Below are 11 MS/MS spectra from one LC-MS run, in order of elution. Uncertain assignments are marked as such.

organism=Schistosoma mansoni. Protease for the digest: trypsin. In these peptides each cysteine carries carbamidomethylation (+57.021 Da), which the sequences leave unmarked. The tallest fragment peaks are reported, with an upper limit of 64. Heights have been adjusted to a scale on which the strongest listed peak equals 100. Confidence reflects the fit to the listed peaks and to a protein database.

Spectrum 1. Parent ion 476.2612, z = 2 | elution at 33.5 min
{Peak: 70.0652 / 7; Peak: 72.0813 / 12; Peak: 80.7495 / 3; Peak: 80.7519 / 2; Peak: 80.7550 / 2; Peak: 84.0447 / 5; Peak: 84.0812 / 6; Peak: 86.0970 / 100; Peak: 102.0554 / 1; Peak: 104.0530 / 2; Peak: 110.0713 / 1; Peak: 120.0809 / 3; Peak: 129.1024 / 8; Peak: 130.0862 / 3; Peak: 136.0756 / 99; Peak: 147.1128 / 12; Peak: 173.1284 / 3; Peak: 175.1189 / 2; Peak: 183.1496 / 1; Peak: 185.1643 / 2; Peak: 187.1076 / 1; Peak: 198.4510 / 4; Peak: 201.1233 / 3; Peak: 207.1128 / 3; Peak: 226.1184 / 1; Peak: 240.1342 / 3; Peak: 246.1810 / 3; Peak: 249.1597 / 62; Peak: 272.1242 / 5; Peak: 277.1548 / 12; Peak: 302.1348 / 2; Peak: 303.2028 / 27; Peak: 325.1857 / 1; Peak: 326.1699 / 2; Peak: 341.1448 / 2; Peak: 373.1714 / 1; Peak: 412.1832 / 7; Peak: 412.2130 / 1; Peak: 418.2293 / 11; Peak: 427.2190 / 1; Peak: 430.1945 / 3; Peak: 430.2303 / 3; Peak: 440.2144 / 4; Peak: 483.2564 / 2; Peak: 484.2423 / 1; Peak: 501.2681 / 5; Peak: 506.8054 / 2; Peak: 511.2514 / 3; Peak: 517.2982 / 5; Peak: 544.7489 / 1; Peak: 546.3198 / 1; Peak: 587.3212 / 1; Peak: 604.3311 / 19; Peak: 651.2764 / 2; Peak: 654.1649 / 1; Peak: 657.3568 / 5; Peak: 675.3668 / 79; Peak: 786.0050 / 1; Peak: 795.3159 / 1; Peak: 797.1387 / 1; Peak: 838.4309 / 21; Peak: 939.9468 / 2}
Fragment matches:
immonium V	72.0813
immonium K-NH3	84.0812
immonium L/I	86.0970
y1-H2O+	129.1024
y1-NH3+	130.0862
immonium Y	136.0756
y1+	147.1128
SV internal	187.1076
y2+	246.1810
a2+	249.1597
VDG internal	272.1242
b2+	277.1548
SVD internal	302.1348
y3+	303.2028
ASVD internal	373.1714
y4+	418.2293
y5+	517.2982
y6+	604.3311
y7-H2O+	657.3568
y7+	675.3668
y8+	838.4309
What it could be:
1. LYASVDGVK | very strong, 99%
Mods: none
Chemical formula: C43H70N10O14
Monoisotopic mass: 950.5073 Da
Bonds covered: 8 of 8

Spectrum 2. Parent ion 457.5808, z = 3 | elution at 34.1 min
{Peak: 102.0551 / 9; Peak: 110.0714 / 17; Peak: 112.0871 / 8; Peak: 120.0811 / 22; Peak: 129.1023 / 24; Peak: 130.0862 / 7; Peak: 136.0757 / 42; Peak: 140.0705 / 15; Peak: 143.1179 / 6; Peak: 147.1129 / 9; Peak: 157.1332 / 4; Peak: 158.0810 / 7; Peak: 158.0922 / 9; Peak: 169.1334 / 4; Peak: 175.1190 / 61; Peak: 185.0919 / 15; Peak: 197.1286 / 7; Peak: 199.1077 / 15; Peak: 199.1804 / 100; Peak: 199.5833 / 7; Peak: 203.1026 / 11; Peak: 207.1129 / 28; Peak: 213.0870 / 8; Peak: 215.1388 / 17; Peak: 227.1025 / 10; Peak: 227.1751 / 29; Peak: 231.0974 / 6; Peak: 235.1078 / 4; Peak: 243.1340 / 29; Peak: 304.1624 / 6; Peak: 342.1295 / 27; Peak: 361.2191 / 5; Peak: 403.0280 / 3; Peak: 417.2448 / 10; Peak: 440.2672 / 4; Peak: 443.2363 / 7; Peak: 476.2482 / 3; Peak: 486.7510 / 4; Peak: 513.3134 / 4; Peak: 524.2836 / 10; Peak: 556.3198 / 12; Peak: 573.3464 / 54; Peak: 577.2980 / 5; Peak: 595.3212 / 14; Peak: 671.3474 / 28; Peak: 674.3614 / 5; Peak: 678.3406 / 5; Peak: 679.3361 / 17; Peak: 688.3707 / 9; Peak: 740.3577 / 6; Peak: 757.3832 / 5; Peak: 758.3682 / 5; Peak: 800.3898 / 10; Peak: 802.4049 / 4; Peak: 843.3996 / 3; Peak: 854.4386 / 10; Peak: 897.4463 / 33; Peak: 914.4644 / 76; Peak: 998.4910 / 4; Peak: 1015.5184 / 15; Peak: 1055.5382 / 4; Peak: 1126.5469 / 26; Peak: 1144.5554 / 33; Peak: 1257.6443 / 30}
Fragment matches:
immonium E	102.0551
immonium R-NH3	112.0871
y1-NH3+	158.0922
y1+	175.1190
TP internal	199.1077
a2+	199.1804
ET-CO internal	203.1026
ET-H2O internal	213.0870
LE-CO internal	215.1388
PE internal	227.1025
b2+	227.1751
ET internal	231.0974
LE internal	243.1340
y2+	304.1624
PED internal	342.1295
y3-NH3+	443.2363
y4-NH3+	556.3198
y4+	573.3464
y5-NH3+	671.3474
y5+	688.3707
PEDIRE internal	740.3577
y6-NH3+	800.3898
y7-NH3+	897.4463
y7+	914.4644
y8-NH3+	998.4910
y8+	1015.5184
y9-H2O+	1126.5469
y9+	1144.5554
y10+	1257.6443
What it could be:
1. ILETPEDIRER | very strong, 99%
Mods: none
Chemical formula: C58H99N17O21
Monoisotopic mass: 1369.7201 Da
Bonds covered: 8 of 10

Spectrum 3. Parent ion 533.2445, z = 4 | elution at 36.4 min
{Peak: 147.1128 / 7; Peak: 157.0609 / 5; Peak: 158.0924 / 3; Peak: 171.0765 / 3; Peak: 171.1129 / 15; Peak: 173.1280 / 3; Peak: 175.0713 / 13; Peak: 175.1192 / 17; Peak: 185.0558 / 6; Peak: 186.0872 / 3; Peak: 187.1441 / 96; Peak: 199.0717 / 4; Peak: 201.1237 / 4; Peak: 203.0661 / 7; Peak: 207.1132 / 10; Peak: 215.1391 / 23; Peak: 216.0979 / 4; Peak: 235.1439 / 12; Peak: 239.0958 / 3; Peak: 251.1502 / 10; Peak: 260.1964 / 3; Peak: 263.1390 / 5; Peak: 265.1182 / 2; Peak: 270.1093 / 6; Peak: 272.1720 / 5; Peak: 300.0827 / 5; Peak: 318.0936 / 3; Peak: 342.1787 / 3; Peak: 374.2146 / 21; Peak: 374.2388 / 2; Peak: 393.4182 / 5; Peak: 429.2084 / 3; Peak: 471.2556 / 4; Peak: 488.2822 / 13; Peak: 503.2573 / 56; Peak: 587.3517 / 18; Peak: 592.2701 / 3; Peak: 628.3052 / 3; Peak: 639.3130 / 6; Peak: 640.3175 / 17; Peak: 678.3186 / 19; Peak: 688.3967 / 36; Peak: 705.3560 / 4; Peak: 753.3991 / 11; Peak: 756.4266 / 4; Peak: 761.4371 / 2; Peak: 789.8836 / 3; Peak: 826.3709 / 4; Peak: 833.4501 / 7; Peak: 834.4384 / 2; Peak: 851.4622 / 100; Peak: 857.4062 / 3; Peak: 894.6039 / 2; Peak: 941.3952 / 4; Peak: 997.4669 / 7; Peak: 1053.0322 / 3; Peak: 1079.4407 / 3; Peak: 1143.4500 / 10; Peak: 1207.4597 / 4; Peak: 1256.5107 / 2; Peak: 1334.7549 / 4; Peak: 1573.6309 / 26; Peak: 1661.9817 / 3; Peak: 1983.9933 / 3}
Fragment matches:
y1-NH3+	158.0924
b2+	171.1129
y1+	175.1192
DSD-H2O internal	300.0827
DSD internal	318.0936
y3+	374.2146
y4+	503.2573
y5+	640.3175
y6+	753.3991
y8+	997.4669
What it could be:
1. GIDSDM(ox)DNIREDLHEAQR | strong, 90%
Mods: oxidation on M6
Chemical formula: C84H136N28O35S
Monoisotopic mass: 2128.9444 Da
Bonds covered: 7 of 17

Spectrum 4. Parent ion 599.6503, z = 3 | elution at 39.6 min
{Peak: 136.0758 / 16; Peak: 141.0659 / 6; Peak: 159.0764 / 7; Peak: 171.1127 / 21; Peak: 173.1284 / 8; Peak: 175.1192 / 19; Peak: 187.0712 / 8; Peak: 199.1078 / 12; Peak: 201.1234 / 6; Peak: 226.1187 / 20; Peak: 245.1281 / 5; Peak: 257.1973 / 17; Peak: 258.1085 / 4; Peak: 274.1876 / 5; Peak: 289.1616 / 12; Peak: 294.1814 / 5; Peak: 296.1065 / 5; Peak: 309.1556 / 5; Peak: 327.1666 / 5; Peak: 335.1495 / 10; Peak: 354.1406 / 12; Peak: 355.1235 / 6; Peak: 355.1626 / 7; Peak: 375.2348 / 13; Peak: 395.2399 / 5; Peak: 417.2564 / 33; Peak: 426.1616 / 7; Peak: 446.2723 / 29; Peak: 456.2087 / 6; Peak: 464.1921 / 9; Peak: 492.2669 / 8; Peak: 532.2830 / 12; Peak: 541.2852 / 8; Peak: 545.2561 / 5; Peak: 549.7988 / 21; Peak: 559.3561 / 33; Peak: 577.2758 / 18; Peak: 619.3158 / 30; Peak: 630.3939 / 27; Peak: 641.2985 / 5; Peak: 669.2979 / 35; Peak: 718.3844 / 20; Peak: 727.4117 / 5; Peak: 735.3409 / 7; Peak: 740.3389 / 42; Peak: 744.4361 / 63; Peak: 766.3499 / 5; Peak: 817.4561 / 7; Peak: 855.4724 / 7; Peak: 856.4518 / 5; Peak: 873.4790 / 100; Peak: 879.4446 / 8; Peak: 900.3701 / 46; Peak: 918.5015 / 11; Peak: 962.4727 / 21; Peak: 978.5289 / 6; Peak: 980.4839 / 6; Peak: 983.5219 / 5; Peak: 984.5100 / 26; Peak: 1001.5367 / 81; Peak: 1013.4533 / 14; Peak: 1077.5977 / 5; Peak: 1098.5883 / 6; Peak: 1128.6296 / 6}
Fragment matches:
a2+	173.1284
b2+	201.1234
b5-H2O+	456.2087
b9+	918.5015
y9+	978.5289
b10-CH4SO+	1001.5367
y10+	1077.5977
What it could be:
1. VTESGFVVVM(ox)SVSKPSK | weak, 60%
Another precursor seems to contribute: GEICYLECR, charge 2, m/z 600.26; its peaks: y1+ 175.1192, b2+ 187.0712, y2+ 335.1495, y3+ 464.1921, y4+ 577.2758, y5+ 740.3389, y6+ 900.3701, y7+ 1013.4533

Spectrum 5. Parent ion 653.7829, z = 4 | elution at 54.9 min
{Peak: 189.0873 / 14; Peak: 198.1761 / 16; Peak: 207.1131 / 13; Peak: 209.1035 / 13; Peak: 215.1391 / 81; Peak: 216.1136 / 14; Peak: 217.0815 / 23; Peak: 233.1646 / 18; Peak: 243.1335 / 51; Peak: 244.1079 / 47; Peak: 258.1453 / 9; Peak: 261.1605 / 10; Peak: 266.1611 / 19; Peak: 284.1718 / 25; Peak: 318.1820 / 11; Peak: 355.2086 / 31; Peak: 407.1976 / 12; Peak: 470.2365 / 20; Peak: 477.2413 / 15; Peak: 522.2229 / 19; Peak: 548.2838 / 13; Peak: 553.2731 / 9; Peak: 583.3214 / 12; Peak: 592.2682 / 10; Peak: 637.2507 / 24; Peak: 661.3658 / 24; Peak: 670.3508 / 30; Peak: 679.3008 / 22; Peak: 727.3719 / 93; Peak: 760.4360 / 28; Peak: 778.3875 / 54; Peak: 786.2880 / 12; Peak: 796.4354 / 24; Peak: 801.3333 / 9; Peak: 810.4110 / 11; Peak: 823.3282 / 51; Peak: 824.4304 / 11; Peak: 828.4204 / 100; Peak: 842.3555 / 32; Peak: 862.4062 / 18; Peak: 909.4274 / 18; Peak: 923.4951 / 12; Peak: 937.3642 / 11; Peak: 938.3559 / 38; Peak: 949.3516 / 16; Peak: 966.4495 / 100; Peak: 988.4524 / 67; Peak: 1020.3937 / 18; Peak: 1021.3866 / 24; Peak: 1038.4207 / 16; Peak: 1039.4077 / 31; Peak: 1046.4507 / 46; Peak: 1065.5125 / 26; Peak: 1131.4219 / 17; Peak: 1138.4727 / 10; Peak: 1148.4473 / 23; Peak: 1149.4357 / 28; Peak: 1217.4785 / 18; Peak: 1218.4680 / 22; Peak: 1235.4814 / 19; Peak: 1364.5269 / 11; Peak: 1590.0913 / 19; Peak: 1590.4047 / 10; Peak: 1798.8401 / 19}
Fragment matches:
a2+	215.1391
b2+	243.1335
GSL internal	258.1453
y2-H2O+	266.1611
y2+	284.1718
y3+	355.2086
y4+	470.2365
y5+	583.3214
y6+	670.3508
y7+	727.3719
y8-H2O+	810.4110
y8+	828.4204
y9+	988.4524
What it could be:
1. IESEMWDHYAQSFCTGSLDAHK | strong, 90%
Mods: only the fixed ones
Chemical formula: C113H162N30O38S2
Monoisotopic mass: 2611.1108 Da
Bonds covered: 9 of 21

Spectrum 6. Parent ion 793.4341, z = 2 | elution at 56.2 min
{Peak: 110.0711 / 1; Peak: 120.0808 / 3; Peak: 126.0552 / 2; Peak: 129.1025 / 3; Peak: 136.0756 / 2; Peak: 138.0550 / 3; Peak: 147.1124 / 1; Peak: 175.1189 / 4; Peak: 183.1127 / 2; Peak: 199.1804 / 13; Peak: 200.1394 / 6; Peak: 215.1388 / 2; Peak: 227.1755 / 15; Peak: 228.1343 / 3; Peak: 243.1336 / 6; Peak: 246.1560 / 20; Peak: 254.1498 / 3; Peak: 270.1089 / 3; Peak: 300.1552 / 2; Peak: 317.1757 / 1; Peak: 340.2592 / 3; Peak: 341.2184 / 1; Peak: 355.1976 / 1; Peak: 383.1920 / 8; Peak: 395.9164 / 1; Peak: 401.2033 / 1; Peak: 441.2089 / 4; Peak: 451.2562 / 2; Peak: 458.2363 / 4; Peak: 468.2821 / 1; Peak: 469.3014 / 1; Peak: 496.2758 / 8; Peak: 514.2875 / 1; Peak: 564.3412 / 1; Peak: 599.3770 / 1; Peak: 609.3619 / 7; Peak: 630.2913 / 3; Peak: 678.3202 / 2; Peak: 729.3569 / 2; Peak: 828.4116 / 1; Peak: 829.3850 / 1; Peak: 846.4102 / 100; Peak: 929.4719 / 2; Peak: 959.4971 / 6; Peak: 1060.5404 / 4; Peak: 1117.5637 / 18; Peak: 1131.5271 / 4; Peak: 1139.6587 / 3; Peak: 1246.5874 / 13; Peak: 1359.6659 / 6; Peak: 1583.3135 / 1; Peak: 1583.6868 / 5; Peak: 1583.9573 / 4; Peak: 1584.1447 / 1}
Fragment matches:
immonium Y	136.0756
y1+	175.1189
a2+	199.1804
TI internal	215.1388
b2+	227.1755
LE internal	243.1336
y2+	246.1560
LEG internal	300.1552
b3+	340.2592
LEGT internal	401.2033
y4-NH3+	441.2089
y4+	458.2363
b4+	469.3014
b6-H2O+	609.3619
y6+	678.3202
y8-NH3+	829.3850
y8+	846.4102
y9+	959.4971
y10+	1060.5404
y11+	1117.5637
What it could be:
1. LILEGTIPAGYPDAR | very strong, 99%
Mods: none
Chemical formula: C72H116N18O22
Monoisotopic mass: 1584.8512 Da
Bonds covered: 10 of 14

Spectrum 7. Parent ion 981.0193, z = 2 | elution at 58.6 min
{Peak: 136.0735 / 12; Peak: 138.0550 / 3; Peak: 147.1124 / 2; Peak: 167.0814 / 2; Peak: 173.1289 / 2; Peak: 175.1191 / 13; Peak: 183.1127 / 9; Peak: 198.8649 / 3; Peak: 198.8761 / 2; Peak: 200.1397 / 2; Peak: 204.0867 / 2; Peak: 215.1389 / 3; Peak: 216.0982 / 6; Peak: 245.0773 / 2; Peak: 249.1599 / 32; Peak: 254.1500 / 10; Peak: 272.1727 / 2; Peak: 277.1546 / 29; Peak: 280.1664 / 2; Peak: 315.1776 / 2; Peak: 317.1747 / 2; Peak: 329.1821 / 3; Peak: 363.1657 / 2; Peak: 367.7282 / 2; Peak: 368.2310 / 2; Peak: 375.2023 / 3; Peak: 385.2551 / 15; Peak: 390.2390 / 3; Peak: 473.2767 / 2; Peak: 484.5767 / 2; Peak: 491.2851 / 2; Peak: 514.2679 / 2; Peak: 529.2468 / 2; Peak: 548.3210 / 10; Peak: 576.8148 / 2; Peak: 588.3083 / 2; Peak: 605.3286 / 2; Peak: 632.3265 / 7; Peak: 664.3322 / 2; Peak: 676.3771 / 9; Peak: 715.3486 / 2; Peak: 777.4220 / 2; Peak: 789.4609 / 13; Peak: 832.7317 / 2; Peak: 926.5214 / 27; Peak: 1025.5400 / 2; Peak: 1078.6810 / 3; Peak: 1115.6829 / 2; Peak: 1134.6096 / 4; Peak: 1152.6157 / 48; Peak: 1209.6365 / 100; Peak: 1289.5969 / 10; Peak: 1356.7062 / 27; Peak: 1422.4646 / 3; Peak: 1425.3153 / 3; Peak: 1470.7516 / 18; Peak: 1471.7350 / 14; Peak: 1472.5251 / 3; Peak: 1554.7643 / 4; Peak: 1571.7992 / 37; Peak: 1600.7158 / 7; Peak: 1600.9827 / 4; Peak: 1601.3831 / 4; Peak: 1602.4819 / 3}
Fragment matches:
immonium Y	136.0735
y1+	175.1191
IT internal	215.1389
TN internal	216.0982
a2+	249.1599
b2+	277.1546
ITN internal	329.1821
TNF internal	363.1657
y3-NH3+	368.2310
y3+	385.2551
b3+	390.2390
b4-H2O+	473.2767
b4+	491.2851
y4+	548.3210
y9++	576.8148
b5-NH3+	588.3083
b5+	605.3286
y5+	676.3771
y6+	789.4609
y7+	926.5214
y9-H2O+	1134.6096
y9+	1152.6157
y10+	1209.6365
y11+	1356.7062
y12+	1470.7516
y13-NH3+	1554.7643
y13+	1571.7992
What it could be:
1. LYITNFGPEHLQYPIR | very strong, 99%
Mods: none
Chemical formula: C93H137N23O24
Monoisotopic mass: 1960.0207 Da
Bonds covered: 12 of 15

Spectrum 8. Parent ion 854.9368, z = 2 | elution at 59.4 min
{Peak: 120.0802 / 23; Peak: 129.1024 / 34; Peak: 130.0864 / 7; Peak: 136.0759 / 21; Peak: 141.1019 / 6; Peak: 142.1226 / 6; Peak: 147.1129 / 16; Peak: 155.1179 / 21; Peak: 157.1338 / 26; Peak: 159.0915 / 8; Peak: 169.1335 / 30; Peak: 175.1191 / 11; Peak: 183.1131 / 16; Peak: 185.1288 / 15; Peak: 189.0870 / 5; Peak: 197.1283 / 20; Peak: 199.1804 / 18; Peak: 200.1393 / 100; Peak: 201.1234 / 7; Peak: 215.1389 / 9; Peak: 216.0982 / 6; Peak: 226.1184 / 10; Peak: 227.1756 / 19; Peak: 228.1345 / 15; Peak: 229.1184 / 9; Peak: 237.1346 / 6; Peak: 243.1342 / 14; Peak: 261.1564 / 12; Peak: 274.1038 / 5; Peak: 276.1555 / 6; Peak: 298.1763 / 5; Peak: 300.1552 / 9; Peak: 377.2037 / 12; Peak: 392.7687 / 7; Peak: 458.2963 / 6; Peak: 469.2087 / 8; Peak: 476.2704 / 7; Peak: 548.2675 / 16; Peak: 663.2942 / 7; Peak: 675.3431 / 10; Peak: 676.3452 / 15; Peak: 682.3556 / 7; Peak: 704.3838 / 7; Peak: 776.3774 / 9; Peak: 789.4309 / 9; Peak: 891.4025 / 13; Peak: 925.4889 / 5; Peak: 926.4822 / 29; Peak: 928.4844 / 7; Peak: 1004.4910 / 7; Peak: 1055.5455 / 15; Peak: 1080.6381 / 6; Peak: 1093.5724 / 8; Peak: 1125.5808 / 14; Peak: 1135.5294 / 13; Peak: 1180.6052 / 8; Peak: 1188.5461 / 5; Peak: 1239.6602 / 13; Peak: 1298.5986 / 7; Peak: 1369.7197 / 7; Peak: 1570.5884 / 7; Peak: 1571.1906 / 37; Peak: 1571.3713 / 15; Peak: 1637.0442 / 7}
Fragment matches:
immonium F	120.0802
y1-H2O+	129.1024
y1-NH3+	130.0864
y1+	147.1129
a2+	157.1338
b2+	185.1288
y2+	276.1555
b3+	300.1552
y3+	377.2037
y4+	476.2704
y6+	704.3838
y9+	1093.5724
y10+	1180.6052
What it could be:
1. ALDTQSFELEVVTEK | very strong, 99%
Mods: none
Chemical formula: C75H121N17O28
Monoisotopic mass: 1707.8567 Da
Bonds covered: 9 of 14

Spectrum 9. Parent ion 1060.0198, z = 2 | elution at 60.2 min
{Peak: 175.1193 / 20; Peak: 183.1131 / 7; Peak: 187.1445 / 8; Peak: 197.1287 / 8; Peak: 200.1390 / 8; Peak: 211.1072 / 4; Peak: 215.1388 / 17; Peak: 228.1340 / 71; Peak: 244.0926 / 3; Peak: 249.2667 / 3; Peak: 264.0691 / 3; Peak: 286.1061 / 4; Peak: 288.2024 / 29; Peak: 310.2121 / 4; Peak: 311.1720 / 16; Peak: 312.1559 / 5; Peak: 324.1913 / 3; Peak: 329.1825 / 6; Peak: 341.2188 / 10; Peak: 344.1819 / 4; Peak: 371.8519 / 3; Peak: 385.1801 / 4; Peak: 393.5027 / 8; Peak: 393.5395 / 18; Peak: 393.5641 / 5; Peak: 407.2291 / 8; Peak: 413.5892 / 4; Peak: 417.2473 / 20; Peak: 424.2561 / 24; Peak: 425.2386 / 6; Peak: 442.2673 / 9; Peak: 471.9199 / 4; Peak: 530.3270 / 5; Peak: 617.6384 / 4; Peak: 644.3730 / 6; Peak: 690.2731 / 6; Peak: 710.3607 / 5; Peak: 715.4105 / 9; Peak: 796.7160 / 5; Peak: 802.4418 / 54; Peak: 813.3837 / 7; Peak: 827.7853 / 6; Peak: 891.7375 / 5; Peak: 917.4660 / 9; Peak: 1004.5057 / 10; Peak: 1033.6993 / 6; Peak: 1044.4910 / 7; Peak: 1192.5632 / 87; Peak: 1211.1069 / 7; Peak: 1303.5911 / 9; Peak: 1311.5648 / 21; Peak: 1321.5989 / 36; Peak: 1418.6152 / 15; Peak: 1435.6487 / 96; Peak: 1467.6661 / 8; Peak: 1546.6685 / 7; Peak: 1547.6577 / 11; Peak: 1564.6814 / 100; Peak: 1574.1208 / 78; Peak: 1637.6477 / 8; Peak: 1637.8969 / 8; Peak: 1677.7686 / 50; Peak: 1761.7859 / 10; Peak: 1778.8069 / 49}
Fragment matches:
y1+	175.1193
IT-CO internal	187.1445
IT-H2O internal	197.1287
a2+	200.1390
b2-NH3+	211.1072
IT internal	215.1388
b2+	228.1340
EN internal	244.0926
y2+	288.2024
NIT-H2O internal	311.1720
b3-NH3+	324.1913
NIT internal	329.1825
b3+	341.2188
TLE internal	344.1819
y3+	417.2473
b4-H2O+	424.2561
b4-NH3+	425.2386
b4+	442.2673
y4+	530.3270
y5+	644.3730
y6+	715.4105
y7+	802.4418
y8+	917.4660
y9+	1004.5057
y10-NH3+	1044.4910
y11+	1192.5632
y12-H2O+	1303.5911
y12+	1321.5989
y13-NH3+	1418.6152
y13+	1435.6487
y14-H2O+	1546.6685
y14-NH3+	1547.6577
y14+	1564.6814
y15+	1677.7686
y16-NH3+	1761.7859
y16+	1778.8069
What it could be:
1. LNITLENEMGSDSANIELR | very strong, 99%
Mods: none
Chemical formula: C87H147N25O34S
Monoisotopic mass: 2118.0263 Da
Bonds covered: 16 of 18

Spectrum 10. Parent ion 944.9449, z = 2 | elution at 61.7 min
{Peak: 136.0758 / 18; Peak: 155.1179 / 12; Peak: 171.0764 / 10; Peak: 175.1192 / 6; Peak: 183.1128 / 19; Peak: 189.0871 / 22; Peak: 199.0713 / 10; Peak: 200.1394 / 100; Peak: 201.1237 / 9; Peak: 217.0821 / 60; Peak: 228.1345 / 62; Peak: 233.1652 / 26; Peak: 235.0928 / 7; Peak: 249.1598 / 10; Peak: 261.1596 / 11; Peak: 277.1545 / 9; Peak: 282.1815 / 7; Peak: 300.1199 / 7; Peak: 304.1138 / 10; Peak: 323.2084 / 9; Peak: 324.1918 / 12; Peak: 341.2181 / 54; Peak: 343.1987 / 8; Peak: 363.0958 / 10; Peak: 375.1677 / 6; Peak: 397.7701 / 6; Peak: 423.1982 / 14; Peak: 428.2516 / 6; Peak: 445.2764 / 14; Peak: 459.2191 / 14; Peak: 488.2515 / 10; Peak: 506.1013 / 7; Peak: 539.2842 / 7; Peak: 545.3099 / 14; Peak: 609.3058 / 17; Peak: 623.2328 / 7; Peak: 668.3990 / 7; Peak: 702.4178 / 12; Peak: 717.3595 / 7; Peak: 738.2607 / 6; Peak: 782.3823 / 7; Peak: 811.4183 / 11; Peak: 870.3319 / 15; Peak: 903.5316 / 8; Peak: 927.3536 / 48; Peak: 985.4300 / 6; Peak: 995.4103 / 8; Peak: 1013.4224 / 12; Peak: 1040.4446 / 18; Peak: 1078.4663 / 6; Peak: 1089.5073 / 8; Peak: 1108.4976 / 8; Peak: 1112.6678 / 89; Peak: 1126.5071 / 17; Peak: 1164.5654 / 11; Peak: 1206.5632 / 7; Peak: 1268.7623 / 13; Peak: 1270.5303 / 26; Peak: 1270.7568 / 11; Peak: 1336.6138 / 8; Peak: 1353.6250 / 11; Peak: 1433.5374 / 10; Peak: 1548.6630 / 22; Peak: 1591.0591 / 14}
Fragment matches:
immonium Y	136.0758
TS-H2O internal	171.0764
LS-H2O internal	183.1128
TS internal	189.0871
a2+	200.1394
LS internal	201.1237
y2-H2O+	217.0821
b2+	228.1345
FL-CO internal	233.1652
y2+	235.0928
FL internal	261.1596
y3-H2O+	304.1138
b3-H2O+	323.2084
b3-NH3+	324.1918
b3+	341.2181
b4+	428.2516
b5-H2O+	539.2842
y7+	811.4183
b9+	1078.4663
y9+	1089.5073
b10+	1206.5632
b11-NH3+	1336.6138
b11+	1353.6250
y13+	1548.6630
What it could be:
1. NLLSEENYDKFLTSES | very strong, 99%
Mods: none
Chemical formula: C82H125N19O32
Monoisotopic mass: 1887.8738 Da
Bonds covered: 8 of 15
Another precursor seems to contribute: IYTQLGVPITVTGVAQVK, charge 2, m/z 944.05; its peaks: b2+ 277.1545, y4+ 445.2764, y7+ 702.4178, y11+ 1112.6678, y13+ 1268.7623

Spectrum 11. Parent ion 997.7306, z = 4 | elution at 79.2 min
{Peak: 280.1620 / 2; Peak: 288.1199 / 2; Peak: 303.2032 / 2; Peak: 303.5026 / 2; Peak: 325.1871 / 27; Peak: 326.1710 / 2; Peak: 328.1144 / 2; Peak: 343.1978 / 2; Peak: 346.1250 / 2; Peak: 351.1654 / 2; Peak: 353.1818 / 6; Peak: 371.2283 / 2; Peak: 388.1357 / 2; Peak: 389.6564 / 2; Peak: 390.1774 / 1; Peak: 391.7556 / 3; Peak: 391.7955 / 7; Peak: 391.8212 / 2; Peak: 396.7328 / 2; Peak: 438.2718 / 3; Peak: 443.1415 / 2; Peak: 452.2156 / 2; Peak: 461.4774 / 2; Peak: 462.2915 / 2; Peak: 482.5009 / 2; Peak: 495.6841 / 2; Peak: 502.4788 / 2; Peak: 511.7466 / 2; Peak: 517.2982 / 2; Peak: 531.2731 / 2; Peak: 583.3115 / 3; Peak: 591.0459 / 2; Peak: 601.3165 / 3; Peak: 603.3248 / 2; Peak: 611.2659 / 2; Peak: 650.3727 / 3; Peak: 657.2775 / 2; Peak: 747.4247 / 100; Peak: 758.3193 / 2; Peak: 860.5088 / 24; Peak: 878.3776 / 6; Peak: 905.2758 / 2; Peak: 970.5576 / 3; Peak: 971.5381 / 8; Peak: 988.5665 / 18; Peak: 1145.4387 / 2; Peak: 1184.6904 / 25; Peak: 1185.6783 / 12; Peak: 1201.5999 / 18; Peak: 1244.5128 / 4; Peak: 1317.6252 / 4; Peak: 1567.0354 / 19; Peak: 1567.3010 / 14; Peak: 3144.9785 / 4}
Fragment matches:
PVQ internal	325.1871
EPV internal	326.1710
DTE-H2O internal	328.1144
DTE internal	346.1250
b4-H2O+	353.1818
IEK internal	371.2283
EEE internal	388.1357
PVQI internal	438.2718
y4+	462.2915
PSTTTL internal	601.3165
b6-H2O+	611.2659
y6+	650.3727
y7+	747.4247
b7+	758.3193
y8+	860.5088
y9-H2O+	970.5576
y9-NH3+	971.5381
y9+	988.5665
b10+	1145.4387
y11+	1184.6904
b11+	1244.5128
What it could be:
1. EAGIEEEEEEVIEKEIMNLDTEDEPVQIPSTTTLK | strong, 90%
Mods: none
Chemical formula: C169H275N39O69S
Monoisotopic mass: 3986.8929 Da
Bonds covered: 9 of 34